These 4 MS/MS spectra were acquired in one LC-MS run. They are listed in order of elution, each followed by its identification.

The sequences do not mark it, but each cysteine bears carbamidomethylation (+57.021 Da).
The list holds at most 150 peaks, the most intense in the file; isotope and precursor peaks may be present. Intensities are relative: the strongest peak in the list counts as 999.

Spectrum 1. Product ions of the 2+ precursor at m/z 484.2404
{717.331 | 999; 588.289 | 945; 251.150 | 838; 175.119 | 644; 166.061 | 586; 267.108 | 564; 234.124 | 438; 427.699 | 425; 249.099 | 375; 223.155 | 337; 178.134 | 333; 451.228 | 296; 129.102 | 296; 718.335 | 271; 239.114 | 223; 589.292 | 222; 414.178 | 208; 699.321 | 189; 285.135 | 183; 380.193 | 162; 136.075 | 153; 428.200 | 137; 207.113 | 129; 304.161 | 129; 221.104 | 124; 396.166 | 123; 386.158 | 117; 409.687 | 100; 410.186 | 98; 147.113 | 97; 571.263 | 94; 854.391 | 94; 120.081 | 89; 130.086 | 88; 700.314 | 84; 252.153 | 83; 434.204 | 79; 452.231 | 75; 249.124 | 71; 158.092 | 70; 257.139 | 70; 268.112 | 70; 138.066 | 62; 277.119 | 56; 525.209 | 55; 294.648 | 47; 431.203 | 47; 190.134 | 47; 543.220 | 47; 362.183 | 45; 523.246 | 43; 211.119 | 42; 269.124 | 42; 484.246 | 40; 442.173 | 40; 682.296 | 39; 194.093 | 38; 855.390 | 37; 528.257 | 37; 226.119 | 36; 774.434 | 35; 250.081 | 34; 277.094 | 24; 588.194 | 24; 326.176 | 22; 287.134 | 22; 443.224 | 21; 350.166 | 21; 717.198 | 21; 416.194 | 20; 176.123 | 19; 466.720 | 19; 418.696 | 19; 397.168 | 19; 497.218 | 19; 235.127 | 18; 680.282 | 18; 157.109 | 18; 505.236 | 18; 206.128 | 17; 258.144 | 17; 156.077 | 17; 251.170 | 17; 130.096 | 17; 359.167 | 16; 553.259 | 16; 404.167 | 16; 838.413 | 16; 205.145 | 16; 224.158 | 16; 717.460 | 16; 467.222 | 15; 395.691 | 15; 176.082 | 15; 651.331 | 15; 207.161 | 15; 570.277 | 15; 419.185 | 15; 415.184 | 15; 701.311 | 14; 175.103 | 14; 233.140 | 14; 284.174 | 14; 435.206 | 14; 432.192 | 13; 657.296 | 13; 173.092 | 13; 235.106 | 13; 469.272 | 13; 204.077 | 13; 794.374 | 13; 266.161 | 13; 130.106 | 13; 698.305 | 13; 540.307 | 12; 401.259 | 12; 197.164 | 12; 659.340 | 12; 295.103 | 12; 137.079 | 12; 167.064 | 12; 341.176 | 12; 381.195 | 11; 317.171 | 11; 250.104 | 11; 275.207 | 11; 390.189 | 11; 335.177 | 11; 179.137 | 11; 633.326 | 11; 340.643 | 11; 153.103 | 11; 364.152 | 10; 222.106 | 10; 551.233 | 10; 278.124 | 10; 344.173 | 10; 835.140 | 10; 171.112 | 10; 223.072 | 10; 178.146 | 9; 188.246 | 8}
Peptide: LHEHFER, 99%
Molecular formula: C43H62N14O12
Mass error: -0.9 ppm
Intensity explained: 68%
Source protein: TPR domain protein (TDE_0430, Q73QL3)
Order not fixed by the main ion series: none
Annotated peaks: 120.081 -> immonium F; 157.109 -> y1-18; 158.092 -> y1-17; 175.119 -> y1; 176.123 -> y1 iso1; 223.155 -> a2; 224.158 -> a2 iso1; 233.140 -> b2-18; 239.114 -> internal-HE-28; 249.099 -> internal-HE-18; 249.124 -> internal-FE-28; 250.104 -> internal-HE-18 iso1; 251.150 -> b2; 252.153 -> b2 iso1; 257.139 -> internal-HF-28; 258.144 -> internal-HF-28 iso1; 267.108 -> internal-HE; 268.112 -> internal-HE iso1; 277.119 -> internal-FE; 278.124 -> internal-FE iso1; 285.135 -> internal-HF; 287.134 -> y2-17; 294.648 -> y4^2; 304.161 -> y2; 350.166 -> y5-18^2; 359.167 -> y5^2; 362.183 -> b3-18; 380.193 -> b3; 381.195 -> b3 iso1; 386.158 -> internal-HEH-18; 396.166 -> internal-EHF-18; 397.168 -> internal-EHF-18 iso1; 404.167 -> internal-HEH; 414.178 -> internal-EHF; 415.184 -> internal-EHF iso1; 418.696 -> y6-18^2; 419.185 -> y6-17^2; 427.699 -> y6^2; 428.200 -> y6^2 iso1; 434.204 -> y3-17; 435.206 -> y3-17 iso1; 451.228 -> y3; 452.231 -> y3 iso1; 543.220 -> internal-EHFE; 551.233 -> internal-HEHF; 570.277 -> y4-18; 571.263 -> y4-17; 588.289 -> y4; 589.292 -> y4 iso1; 699.321 -> y5-18; 717.331 -> y5; 718.335 -> y5 iso1; 854.391 -> y6; 855.390 -> y6 iso1

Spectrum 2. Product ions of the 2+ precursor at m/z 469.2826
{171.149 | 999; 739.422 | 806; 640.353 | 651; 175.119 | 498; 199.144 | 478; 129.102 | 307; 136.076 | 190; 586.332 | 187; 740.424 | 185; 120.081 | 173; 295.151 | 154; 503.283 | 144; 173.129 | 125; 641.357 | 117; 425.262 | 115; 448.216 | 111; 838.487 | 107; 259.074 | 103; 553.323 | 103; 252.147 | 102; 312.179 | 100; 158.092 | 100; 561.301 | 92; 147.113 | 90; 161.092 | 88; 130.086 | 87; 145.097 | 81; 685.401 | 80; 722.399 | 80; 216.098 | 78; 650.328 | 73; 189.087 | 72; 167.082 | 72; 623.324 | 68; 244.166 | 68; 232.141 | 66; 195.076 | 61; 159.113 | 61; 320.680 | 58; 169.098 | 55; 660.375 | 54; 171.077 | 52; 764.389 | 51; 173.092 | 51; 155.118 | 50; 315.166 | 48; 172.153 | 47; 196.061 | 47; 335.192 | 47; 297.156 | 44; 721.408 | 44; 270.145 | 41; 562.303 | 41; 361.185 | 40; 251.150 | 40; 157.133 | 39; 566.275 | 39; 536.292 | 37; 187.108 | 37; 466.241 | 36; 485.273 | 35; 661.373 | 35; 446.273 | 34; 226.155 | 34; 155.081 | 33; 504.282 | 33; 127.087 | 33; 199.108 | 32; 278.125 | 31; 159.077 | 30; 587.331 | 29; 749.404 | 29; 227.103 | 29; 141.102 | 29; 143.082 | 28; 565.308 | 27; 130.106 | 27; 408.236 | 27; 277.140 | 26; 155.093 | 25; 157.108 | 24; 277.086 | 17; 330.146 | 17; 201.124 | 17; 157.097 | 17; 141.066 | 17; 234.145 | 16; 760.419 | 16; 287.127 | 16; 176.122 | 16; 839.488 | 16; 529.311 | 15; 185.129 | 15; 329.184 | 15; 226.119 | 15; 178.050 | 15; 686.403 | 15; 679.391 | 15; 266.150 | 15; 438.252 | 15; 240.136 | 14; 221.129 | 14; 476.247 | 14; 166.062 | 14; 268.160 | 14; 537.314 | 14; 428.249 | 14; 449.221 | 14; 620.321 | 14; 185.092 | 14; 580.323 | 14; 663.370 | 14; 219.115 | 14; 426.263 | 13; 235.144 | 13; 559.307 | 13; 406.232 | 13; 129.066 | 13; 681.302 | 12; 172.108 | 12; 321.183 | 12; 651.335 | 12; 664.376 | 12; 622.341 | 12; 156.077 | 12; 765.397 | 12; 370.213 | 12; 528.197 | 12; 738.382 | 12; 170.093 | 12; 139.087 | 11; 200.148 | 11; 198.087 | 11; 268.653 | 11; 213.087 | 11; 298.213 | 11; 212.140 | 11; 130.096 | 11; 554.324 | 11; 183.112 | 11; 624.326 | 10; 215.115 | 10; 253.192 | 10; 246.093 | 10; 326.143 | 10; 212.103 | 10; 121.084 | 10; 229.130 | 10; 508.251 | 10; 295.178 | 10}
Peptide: VVVSQIHR, 99%
Molecular formula: C41H72N14O11
Mass error: +0.2 ppm
Intensity explained: 56%
Source protein: DNA-directed RNA polymerase subunit beta (rpoB, Q73JJ7)
Order not fixed by the main ion series: none
Annotated peaks: 157.108 -> y1-18; 158.092 -> y1-17; 159.113 -> internal-VS-28; 169.098 -> internal-VS-18; 171.149 -> a2; 172.153 -> a2 iso1; 175.119 -> y1; 176.122 -> y1 iso1; 187.108 -> internal-VS; 198.087 -> internal-SQ-18; 199.144 -> b2; 200.148 -> b2 iso1; 216.098 -> internal-SQ; 251.150 -> internal-IH; 268.653 -> y4-17^2; 295.151 -> y2-17; 297.156 -> internal-VSQ-18; 298.213 -> b3; 312.179 -> y2; 315.166 -> internal-VSQ; 320.680 -> y5^2; 321.183 -> y5^2 iso1; 329.184 -> internal-SQI; 370.213 -> y6^2; 408.236 -> y3-17; 425.262 -> y3; 426.263 -> y3 iso1; 428.249 -> internal-VSQI; 466.241 -> internal-SQIH; 536.292 -> y4-17; 553.323 -> y4; 554.324 -> y4 iso1; 622.341 -> y5-18; 623.324 -> y5-17; 624.326 -> y5-17 iso1; 640.353 -> y5; 641.357 -> y5 iso1; 721.408 -> y6-18; 722.399 -> y6-17; 739.422 -> y6; 740.424 -> y6 iso1; 838.487 -> y7; 839.488 -> y7 iso1

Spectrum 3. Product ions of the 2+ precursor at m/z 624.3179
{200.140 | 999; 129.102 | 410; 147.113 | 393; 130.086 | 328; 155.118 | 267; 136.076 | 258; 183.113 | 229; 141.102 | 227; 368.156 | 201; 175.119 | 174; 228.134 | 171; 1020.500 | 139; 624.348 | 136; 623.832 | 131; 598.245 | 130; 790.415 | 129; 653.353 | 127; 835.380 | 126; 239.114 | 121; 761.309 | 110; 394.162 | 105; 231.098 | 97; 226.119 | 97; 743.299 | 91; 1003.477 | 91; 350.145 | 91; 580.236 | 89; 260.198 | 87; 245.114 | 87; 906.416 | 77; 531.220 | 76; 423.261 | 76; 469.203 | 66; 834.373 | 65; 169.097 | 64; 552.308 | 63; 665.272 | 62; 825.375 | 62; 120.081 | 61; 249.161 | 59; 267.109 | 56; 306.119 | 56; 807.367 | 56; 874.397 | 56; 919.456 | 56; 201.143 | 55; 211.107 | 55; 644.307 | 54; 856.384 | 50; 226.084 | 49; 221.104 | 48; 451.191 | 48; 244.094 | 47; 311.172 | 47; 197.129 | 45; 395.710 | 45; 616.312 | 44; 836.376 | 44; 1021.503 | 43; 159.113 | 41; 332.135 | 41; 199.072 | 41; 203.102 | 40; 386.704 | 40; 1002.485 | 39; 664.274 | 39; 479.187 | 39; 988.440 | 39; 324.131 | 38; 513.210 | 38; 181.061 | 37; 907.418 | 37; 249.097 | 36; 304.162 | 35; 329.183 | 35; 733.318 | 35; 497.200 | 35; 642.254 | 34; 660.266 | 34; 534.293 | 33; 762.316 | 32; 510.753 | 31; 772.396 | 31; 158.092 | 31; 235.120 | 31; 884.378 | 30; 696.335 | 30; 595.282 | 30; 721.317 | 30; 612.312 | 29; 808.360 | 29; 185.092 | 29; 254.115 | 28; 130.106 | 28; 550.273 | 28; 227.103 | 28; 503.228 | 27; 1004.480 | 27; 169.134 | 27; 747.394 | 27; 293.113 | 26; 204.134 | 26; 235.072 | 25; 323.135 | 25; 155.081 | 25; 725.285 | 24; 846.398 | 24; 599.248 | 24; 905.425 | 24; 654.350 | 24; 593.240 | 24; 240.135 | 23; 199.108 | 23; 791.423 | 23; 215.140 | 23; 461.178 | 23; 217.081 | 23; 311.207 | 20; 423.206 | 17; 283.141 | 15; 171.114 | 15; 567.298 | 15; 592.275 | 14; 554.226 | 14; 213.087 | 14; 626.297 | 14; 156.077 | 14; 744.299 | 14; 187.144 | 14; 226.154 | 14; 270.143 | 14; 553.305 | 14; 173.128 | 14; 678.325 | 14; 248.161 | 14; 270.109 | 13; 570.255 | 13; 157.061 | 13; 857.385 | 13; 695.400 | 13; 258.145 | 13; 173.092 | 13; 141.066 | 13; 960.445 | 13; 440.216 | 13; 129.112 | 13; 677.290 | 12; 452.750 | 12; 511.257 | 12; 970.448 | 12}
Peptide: NITEHTEYIK, 99%
Molecular formula: C55H86N14O19
Mass error: +1.5 ppm
Intensity explained: 55%
Source protein: Uncharacterized protein (TDE_0554, Q73Q89)
Order not fixed by the main ion series: none
Annotated peaks: 129.102 -> y1-18; 130.086 -> y1-17; 130.106 -> y1-18 iso1; 136.076 -> immonium Y; 147.113 -> y1; 187.144 -> internal-IT-28; 197.129 -> internal-IT-18; 200.140 -> a2; 201.143 -> a2 iso1; 203.102 -> internal-TE-28; 211.107 -> b2-17; 213.087 -> internal-TE-18; 215.140 -> internal-IT; 221.104 -> internal-HT-18; 228.134 -> b2; 231.098 -> internal-TE; 239.114 -> internal-HT; 249.097 -> internal-EH-18; 260.198 -> y2; 267.109 -> internal-EH; 293.113 -> internal-EY; 311.172 -> b3-18; 329.183 -> b3; 350.145 -> internal-TEH-18; 368.156 -> internal-TEH; 386.704 -> y6-18^2; 394.162 -> internal-TEY; 395.710 -> y6^2; 423.261 -> y3; 440.216 -> b4-18; 469.203 -> internal-TEHT; 497.200 -> internal-EHTE; 510.753 -> y8^2; 511.257 -> y8^2 iso1; 531.220 -> internal-HTEY; 534.293 -> y4-18; 552.308 -> y4; 567.298 -> y9^2; 595.282 -> b5; 653.353 -> y5; 678.325 -> b6-18; 696.335 -> b6; 772.396 -> y6-18; 790.415 -> y6; 791.423 -> y6 iso1; 807.367 -> b7-18; 825.375 -> b7; 919.456 -> y7; 960.445 -> a8; 988.440 -> b8; 1002.485 -> y8-18; 1003.477 -> y8-17; 1004.480 -> y8-17 iso1; 1020.500 -> y8; 1021.503 -> y8 iso1

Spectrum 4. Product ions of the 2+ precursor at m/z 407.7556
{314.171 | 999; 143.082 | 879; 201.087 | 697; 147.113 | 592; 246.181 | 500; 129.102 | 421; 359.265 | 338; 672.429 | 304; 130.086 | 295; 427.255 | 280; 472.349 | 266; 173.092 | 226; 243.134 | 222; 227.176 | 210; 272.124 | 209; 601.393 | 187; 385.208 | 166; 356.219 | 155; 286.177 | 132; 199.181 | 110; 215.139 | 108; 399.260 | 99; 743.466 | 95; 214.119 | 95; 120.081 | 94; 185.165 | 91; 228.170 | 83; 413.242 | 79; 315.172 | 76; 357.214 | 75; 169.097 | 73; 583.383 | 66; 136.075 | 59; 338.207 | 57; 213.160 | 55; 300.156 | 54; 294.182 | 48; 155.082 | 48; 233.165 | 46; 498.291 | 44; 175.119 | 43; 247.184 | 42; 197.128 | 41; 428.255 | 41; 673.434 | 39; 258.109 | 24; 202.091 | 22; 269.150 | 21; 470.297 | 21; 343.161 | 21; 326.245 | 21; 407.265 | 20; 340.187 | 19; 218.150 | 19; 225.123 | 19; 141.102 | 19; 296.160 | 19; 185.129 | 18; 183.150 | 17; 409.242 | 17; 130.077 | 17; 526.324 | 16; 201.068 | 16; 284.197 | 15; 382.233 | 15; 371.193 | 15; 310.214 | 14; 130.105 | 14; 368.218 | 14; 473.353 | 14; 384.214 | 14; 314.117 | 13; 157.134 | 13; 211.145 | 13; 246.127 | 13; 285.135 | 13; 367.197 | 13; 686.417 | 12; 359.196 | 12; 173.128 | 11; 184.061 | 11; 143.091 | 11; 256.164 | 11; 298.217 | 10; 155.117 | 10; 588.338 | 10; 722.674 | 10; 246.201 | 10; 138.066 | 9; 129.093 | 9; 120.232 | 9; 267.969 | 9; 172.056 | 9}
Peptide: AAAEILVK, 99%
Molecular formula: C37H67N9O11
Mass error: +0.8 ppm
Intensity explained: 66%
Source protein: Rhodanese-like domain protein (TDE_2591, Q73K26)
Order not fixed by the main ion series: none
Annotated peaks: 129.102 -> y1-18; 130.086 -> y1-17; 130.105 -> y1-18 iso1; 143.082 -> b2; 147.113 -> y1; 214.119 -> b3; 228.170 -> y2-18; 246.181 -> y2; 247.184 -> y2 iso1; 272.124 -> internal-AAE; 296.160 -> internal-AEI-18; 314.171 -> internal-AEI; 315.172 -> internal-AEI iso1; 326.245 -> internal-ILV; 338.207 -> internal-EIL-18; 343.161 -> b4; 356.219 -> internal-EIL; 359.265 -> y3; 385.208 -> internal-AAEI; 427.255 -> internal-AEIL; 428.255 -> internal-AEIL iso1; 472.349 -> y4; 473.353 -> y4 iso1; 583.383 -> y5-18; 601.393 -> y5; 672.429 -> y6; 673.434 -> y6 iso1; 743.466 -> y7

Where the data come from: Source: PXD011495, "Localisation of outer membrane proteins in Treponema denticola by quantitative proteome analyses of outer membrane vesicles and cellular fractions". The analysed material came from Treponema denticola ATCC 35405. Label-free proteomics of Treponema denticola outer membrane vesicles and cellular fractions to localise outer membrane proteins and lipoproteins. Whole cell samples are compared with other fractions across replicates. Sample details: strain: ATCC 35405. The proteins were cleaved with trypsin. These are HCD spectra acquired on Q Exactive.